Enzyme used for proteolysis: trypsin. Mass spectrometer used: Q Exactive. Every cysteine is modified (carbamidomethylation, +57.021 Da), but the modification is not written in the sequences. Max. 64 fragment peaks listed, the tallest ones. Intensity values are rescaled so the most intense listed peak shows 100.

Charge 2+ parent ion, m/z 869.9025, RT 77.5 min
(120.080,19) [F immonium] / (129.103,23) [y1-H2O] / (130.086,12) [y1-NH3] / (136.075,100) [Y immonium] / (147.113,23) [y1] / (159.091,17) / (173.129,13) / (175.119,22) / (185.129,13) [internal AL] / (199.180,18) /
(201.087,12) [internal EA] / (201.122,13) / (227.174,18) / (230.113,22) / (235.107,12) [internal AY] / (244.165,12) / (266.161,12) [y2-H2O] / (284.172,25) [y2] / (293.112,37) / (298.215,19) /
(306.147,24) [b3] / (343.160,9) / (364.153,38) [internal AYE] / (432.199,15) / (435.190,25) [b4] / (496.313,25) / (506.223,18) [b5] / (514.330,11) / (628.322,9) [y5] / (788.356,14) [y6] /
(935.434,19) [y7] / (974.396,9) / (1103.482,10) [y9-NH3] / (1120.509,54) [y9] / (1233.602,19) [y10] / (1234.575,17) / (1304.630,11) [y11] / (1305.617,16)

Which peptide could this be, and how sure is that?
AAYEALGQFCCALHK, probability 99%

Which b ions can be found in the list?
b3, b4 and b5.